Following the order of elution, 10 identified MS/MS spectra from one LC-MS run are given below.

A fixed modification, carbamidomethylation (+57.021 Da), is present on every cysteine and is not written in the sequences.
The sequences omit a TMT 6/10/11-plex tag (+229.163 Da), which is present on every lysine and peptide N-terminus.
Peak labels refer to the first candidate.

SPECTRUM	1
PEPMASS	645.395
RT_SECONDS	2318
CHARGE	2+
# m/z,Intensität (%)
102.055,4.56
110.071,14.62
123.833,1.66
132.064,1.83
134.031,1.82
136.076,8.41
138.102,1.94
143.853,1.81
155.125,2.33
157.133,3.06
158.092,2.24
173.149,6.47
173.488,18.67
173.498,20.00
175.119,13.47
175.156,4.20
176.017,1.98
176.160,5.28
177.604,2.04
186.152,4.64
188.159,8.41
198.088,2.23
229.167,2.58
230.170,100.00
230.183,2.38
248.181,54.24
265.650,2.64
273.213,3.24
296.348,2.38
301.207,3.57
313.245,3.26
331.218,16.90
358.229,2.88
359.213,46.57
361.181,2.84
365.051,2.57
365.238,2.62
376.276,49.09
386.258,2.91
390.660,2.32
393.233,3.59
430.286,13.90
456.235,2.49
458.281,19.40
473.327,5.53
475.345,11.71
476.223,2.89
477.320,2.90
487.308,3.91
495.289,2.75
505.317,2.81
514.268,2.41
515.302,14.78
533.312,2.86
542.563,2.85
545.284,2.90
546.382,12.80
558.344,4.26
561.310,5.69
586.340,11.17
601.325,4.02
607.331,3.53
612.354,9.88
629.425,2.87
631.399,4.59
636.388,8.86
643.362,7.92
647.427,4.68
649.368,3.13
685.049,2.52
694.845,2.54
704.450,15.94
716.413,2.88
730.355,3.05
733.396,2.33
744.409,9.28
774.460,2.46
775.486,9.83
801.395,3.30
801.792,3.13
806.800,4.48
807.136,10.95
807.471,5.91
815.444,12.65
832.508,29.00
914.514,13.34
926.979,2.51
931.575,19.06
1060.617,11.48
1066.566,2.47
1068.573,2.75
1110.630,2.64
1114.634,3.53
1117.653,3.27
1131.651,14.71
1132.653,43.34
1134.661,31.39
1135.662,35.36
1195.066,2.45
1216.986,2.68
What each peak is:
376.276: y1 +K
475.345: y2 +V
546.382: y3 +A
647.427: y4 +T
704.450: y5 +G
775.486: y6 +A
832.508: y7 +G
931.575: y8 +V
359.213: b1 +E
458.281: b2 +V
515.302: b3 +G
586.340: b4 +A
643.362: b5 +G
744.409: b6 +T
815.444: b7 +A
914.514: b8 +V
331.218: a1
430.286: a2
487.308: a3
558.344: a4
716.413: a6
636.388: precursor-H2O^2
102.055: imm E
230.170: cleaved tag
Proposed sequence: EVGAGTAVK [very strong]

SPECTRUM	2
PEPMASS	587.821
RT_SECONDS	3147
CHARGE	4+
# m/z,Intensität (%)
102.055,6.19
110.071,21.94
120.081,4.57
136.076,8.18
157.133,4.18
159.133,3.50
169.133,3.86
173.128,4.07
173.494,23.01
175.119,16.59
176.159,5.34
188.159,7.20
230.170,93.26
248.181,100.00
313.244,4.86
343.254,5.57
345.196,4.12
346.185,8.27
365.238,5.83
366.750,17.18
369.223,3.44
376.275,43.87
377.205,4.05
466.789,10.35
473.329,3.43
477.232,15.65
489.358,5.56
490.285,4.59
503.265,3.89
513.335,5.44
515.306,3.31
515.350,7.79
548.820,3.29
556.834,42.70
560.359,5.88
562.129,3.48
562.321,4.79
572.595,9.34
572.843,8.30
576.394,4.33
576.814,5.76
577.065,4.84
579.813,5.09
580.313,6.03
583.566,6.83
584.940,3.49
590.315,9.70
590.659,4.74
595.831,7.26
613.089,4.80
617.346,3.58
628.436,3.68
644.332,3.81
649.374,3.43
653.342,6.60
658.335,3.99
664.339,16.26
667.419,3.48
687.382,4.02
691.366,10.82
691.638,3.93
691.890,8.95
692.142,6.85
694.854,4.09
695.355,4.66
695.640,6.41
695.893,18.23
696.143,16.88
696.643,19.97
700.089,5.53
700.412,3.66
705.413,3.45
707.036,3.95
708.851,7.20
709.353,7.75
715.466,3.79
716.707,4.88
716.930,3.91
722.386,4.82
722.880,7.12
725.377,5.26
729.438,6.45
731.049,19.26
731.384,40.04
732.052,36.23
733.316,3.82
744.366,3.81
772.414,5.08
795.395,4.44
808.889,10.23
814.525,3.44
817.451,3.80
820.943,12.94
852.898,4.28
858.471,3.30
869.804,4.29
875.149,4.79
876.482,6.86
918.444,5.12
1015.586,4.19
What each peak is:
376.275: y1 +K
366.750: y4^2 +SLR
466.789: y6^2 +AE
595.831: y8^2 +EE
653.342: y9^2 +D
477.232: b2 +SC
590.315: b3 +L
691.366: b4 +T
579.813: b8^2
644.332: b9^2 +E
708.851: b10^2 +E
744.366: b11^2 +A
808.889: b12^2 +E
658.335: b15^3 +SLR
515.350: y2-NH3
628.436: y3-NH3
715.466: y4-NH3
722.386: y10-H2O^2
722.880: y10-NH3^2
772.414: y11-NH3^2
820.943: y12-NH3^2
562.321: a3
583.566: precursor-NH3^4
102.055: imm E
230.170: cleaved tag
580.313: b8^2 M+1
709.353: b10^2 M+1
Proposed sequence: SCLTPVRDEEAESLRK [very strong]

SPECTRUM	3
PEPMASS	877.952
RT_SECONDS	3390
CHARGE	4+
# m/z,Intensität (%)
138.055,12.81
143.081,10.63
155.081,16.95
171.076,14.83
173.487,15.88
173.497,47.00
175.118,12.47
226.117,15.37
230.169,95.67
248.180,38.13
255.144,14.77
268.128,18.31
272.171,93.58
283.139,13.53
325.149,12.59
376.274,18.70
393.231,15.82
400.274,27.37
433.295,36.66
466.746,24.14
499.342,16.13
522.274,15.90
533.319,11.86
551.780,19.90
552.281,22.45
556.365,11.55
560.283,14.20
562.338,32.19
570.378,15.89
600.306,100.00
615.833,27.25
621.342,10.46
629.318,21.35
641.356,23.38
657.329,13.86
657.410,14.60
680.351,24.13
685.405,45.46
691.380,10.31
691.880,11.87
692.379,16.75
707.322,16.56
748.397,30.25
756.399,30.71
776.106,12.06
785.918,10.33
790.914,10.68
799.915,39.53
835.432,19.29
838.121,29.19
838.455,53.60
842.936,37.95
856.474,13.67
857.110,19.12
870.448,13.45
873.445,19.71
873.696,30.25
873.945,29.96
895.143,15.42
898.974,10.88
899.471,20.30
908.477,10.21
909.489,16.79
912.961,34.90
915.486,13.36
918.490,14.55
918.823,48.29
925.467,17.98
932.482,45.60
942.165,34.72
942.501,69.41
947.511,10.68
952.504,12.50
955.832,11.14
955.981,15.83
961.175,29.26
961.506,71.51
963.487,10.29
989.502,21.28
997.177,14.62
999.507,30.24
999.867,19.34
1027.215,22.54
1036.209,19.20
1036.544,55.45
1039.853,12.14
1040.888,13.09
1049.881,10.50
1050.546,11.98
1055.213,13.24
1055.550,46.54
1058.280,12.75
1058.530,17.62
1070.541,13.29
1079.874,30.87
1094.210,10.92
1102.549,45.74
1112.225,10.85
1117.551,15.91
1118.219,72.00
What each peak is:
175.118: y1 +R
272.171: y2 +P
657.329: y5 +QQE
615.833: y8^2 +SKE
680.351: y9^2 +E
842.936: y12^2 +PVE
955.981: y14^2 +PE
999.507: y15^2 +S
963.487: y21^3
393.231: b1 +Y
522.274: b2 +E
621.342: b3 +V
533.319: b5^2 +SK
641.356: b7^2 +SE
691.880: b8^2 +T
756.399: b9^2 +E
799.915: b10^2 +S
912.961: b12^2 +PE
908.477: b18^3
1079.874: b22^3
1112.225: b23^3 +P
255.144: y2-NH3
790.914: b10-H2O^2
873.445: precursor-H2O^4
873.696: precursor-NH3^4
230.169: cleaved tag
692.379: b8^2 M+1
873.945: precursor-NH3^4 M+1
Proposed sequence: YEVSKSETESPEPVEESKEQQEPR [very strong]

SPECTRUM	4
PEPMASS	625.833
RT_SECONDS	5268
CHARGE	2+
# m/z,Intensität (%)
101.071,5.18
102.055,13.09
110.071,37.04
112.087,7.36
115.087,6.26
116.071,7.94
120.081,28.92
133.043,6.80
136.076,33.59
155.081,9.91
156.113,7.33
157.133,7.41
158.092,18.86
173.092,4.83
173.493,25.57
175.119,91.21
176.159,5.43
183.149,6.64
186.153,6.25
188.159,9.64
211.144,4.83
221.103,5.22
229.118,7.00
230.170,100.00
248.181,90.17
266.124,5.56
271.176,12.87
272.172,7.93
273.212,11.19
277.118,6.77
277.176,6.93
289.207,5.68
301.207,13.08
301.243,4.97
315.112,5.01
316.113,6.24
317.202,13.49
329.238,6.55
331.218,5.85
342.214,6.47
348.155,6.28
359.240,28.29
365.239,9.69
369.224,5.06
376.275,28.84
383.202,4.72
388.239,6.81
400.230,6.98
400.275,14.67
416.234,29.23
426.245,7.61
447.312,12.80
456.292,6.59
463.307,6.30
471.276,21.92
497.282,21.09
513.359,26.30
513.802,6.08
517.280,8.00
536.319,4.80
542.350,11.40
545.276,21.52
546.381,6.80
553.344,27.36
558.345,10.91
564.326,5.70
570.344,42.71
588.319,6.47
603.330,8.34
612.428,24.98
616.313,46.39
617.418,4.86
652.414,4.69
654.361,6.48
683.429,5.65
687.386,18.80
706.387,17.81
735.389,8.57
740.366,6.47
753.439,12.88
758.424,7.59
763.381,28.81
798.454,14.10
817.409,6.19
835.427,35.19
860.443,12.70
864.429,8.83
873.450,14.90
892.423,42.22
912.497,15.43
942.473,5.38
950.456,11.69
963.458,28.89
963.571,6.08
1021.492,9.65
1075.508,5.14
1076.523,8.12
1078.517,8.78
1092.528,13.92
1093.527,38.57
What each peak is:
175.119: y1 +R
359.240: y3 +AL
706.387: y6 +AFE
835.427: y7 +E
950.456: y8 +D
301.207: b1 +A
416.234: b2 +D
545.276: b3 +E
616.313: b4 +A
763.381: b5 +F
892.423: b6 +E
963.458: b7 +A
158.092: y1-NH3
271.176: y2-NH3
342.214: y3-NH3
273.212: a1
388.239: a2
517.280: a3
588.319: a4
735.389: a5
864.429: a6
316.113: int. DEA
348.155: int. EAF
102.055: imm E
112.087: imm R-NH3
120.081: imm F
230.170: cleaved tag
Proposed sequence: ADEAFEALR [very strong]

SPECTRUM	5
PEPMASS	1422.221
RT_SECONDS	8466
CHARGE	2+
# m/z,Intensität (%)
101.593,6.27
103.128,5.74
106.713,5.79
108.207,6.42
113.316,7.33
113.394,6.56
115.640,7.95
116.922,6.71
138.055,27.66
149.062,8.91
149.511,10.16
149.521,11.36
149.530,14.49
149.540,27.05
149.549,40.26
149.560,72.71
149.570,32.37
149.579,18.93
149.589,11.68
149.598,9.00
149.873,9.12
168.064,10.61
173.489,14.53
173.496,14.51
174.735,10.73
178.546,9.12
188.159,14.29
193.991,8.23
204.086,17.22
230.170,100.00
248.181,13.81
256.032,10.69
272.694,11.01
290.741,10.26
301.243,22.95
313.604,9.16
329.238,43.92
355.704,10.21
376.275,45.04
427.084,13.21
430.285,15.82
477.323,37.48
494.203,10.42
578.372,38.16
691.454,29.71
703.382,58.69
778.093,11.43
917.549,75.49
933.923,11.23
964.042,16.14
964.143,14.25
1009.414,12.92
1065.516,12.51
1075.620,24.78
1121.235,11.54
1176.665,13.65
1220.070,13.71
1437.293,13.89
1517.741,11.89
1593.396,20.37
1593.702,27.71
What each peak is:
376.275: y1 +K
477.323: y2 +T
578.372: y3 +T
691.454: y4 +L
917.549: y6 +PE
1075.620: y8 +GT
1176.665: y9 +T
329.238: b1 +V
430.285: b2 +T
703.382: b5 +TGD
1065.516: b8 +TCT
301.243: a1
230.170: cleaved tag
Proposed sequence: VTTGDTCTLECTVTGTPELTTK [very strong]

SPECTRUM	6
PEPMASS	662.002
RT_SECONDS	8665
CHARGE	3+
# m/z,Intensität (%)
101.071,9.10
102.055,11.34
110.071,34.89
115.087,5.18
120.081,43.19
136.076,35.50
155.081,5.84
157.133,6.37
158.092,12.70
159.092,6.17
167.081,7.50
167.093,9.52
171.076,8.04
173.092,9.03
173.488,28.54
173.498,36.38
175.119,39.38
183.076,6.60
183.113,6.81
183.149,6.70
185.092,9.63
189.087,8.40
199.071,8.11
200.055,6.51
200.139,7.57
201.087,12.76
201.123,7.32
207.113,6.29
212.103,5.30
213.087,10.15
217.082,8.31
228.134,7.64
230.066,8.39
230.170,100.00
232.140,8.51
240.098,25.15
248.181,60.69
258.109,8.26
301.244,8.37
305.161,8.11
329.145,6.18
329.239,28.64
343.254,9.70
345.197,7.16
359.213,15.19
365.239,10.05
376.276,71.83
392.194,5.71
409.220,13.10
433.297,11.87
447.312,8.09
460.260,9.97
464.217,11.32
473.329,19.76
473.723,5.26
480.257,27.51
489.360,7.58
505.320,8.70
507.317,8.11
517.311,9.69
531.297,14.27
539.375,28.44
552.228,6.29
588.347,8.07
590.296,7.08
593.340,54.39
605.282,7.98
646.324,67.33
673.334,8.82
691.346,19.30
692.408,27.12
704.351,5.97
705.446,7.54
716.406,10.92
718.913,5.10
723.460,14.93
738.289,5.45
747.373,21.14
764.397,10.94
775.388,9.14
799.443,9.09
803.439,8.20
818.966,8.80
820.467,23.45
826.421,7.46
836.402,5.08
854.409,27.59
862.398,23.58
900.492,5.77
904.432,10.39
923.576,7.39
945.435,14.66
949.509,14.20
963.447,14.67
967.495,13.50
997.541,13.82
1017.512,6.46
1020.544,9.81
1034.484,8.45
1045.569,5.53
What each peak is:
175.119: y1 +R
232.140: y2 +G
605.282: y5 +NVC
704.351: y6 +V
775.388: y7 +A
904.432: y8 +E
1017.512: y9 +I
590.296: b4
691.346: b5 +T
854.409: b6 +Y
967.495: b7 +I
158.092: y1-NH3
673.334: b5-H2O
836.402: b6-H2O
102.055: imm E
136.076: imm Y
230.170: cleaved tag
Proposed sequence: SDTGTYIIEAVNVCGR [strong]
Looks chimeric with: ETADTDTAEQVIASFR [z=3] - y3 409.220, b2 460.260, y4 480.257, b3 531.297, y5 593.340, b4 646.324, y6 692.408, b5 747.373, y7 820.467, b6 862.398, y8 949.509, b7 963.447, y9 1020.544, b8 1034.484

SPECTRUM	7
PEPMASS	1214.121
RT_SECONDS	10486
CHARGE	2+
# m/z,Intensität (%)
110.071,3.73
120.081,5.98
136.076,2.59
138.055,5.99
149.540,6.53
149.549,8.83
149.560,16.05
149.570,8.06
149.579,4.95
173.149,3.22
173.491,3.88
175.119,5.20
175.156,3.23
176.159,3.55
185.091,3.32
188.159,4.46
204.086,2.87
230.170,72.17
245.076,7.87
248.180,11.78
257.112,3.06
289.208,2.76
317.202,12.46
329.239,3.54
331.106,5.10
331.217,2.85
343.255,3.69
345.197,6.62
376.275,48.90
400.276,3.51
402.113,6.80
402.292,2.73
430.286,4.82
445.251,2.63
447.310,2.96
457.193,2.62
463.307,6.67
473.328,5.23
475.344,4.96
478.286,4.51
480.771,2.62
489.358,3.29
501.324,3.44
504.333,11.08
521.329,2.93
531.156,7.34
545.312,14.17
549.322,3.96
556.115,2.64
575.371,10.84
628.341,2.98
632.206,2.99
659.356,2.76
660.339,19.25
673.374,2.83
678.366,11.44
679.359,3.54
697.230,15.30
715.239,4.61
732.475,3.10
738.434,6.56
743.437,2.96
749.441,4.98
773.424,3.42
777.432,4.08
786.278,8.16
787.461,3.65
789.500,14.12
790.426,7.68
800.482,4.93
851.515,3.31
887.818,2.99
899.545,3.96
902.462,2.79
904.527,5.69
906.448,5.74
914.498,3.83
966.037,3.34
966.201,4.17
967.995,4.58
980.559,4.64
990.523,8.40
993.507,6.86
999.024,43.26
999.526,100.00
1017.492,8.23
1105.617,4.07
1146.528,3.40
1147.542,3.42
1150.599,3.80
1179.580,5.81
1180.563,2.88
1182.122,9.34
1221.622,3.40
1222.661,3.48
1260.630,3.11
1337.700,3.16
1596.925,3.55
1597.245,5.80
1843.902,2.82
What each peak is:
376.275: y1 +K
489.358: y2 +L
331.217: b1 +T
478.286: b2 +F
549.322: b3 +A
678.366: b4 +E
777.432: b5 +V
993.507: b7 +TD
1221.622: b9 +LD
800.482: y5-CH4SO
899.545: y6-CH4SO
521.329: a3
749.441: a5
1182.122: precursor-CH4SO^2
120.081: imm F
230.170: cleaved tag
Proposed sequence: TFAEVTDLDNEVNNM[Oxidation]LK [strong]

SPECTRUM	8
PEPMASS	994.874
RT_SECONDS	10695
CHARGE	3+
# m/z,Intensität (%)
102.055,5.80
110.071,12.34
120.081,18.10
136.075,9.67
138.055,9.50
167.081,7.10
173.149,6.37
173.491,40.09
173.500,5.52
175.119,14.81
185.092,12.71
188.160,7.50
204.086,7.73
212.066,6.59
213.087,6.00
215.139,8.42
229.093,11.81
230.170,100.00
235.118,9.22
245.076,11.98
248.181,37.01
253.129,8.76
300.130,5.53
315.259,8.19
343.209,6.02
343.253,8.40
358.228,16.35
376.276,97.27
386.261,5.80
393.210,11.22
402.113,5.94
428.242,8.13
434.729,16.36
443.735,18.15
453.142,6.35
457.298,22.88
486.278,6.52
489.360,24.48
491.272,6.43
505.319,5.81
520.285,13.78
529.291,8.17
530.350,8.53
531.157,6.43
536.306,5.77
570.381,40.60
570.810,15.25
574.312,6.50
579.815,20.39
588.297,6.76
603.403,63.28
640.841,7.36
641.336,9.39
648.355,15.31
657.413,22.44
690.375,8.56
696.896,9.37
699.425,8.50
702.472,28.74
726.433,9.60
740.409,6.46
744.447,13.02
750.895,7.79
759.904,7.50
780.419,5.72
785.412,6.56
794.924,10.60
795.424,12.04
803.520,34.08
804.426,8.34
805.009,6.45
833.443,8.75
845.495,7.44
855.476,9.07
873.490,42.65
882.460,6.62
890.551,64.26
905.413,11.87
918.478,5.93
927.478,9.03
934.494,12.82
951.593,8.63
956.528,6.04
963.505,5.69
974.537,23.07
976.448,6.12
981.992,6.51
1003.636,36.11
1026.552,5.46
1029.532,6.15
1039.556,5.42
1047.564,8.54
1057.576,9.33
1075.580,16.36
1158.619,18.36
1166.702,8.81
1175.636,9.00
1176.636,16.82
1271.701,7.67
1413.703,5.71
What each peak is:
376.276: y1 +K
489.360: y2 +I
603.403: y3 +N
702.472: y4 +V
803.520: y5 +T
890.551: y6 +S
1003.636: y7 +L
1166.702: y8 +Y
358.228: b1 +Q
457.298: b2 +V
570.381: b3 +L
657.413: b4 +S
744.447: b5 +S
873.490: b6 +E
974.537: b7 +T
1075.580: b8 +T
1176.636: b9 +T
726.433: b5-H2O
855.476: b6-H2O
956.528: b7-H2O
1057.576: b8-H2O
1158.619: b9-H2O
1271.701: b10-H2O
845.495: a6
215.139: int. TL
229.093: int. NN
300.130: int. NNA
102.055: imm E
136.075: imm Y
230.170: cleaved tag
Proposed sequence: QVLSSETTTLNNANNYLSTVNIK [very strong]

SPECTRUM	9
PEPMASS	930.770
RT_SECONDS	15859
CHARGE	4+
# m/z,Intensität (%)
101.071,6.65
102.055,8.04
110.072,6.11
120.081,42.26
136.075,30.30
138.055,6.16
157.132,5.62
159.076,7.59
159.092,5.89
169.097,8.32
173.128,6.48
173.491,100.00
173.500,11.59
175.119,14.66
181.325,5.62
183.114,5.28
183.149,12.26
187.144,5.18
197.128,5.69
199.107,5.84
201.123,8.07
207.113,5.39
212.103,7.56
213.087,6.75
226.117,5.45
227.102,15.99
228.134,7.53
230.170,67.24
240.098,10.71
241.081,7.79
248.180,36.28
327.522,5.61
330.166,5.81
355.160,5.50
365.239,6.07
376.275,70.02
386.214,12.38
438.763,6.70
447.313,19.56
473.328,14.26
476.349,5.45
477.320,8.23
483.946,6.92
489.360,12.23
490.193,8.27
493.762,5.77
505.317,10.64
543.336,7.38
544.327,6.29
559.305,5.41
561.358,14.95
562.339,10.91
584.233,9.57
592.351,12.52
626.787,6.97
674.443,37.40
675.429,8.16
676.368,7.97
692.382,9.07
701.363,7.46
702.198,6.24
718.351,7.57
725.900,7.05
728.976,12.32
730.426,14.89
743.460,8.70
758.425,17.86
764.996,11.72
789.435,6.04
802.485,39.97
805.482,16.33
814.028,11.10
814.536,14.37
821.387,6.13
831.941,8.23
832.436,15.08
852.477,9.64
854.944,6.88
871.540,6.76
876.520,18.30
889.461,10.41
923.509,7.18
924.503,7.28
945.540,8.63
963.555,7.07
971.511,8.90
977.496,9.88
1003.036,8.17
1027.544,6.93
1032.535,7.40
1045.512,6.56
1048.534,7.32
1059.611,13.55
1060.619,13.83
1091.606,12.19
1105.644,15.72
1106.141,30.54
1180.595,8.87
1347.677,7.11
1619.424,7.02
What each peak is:
376.275: y1 +K
505.317: y2 +E
592.351: y3 +S
802.485: y5 +PI
728.976: y9^2
814.028: y11^2 +VA
871.540: y12^2 +D
1105.644: y16^2
561.358: b3 +AFL
674.443: b4 +L
805.482: b5 +M
876.520: b6 +A
963.555: b7 +S
1091.606: b8 +Q
945.540: b7-H2O
330.166: int. ISE
355.160: int. PQE
584.233: int. PQEND
101.071: imm Q
102.055: imm E
120.081: imm F
136.075: imm Y
230.170: cleaved tag
814.536: y11^2 M+1
1106.141: y16^2 M+1
Proposed sequence: AFLLMASQYQQPQENDVAALLKPISEK [very strong]

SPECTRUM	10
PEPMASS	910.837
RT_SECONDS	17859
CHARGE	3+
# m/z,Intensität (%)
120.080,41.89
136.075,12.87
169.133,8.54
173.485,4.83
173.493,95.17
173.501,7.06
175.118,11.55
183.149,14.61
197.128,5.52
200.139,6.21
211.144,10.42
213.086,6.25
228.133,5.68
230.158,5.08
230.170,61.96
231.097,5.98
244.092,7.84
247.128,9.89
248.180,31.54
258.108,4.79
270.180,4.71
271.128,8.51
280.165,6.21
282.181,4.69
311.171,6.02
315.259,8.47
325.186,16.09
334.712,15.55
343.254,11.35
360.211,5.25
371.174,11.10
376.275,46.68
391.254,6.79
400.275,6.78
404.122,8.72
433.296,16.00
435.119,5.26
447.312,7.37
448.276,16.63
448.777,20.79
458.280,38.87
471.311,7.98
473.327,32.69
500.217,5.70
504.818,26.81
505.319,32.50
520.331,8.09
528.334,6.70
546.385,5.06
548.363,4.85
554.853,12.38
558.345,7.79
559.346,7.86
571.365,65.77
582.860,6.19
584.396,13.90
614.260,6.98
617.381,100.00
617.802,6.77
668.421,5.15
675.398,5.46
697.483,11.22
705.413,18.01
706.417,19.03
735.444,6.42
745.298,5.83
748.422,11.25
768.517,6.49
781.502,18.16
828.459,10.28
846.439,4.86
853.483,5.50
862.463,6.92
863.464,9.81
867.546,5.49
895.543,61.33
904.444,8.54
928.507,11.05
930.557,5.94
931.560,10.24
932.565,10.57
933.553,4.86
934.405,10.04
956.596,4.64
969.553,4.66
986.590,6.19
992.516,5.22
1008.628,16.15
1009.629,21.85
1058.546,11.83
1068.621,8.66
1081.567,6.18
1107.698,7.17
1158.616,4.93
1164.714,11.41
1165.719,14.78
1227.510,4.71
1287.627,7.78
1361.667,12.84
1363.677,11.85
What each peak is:
175.118: y1 +R
343.254: b1 +L
584.396: b3 +IQ
697.483: b4 +L
768.517: b5 +A
1068.621: b8 +EGN
828.459: y7-CH4SO
1058.546: y9-CH4SO
315.259: a1
230.170: cleaved tag
Proposed sequence: LIQLAEGNLNTLVTEM[Oxidation]NELLTR [strong]

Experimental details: Sample source (organism): Sus scrofa domesticus. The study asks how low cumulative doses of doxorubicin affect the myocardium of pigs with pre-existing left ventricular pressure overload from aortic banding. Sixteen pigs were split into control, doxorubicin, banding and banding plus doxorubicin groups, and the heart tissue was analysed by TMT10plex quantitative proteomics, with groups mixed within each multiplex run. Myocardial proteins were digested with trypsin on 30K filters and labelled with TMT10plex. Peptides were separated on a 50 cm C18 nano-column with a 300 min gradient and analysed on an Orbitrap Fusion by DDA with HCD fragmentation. Digestion was done with trypsin. The fragmentation method was HCD, and the measurements were made on Orbitrap Fusion.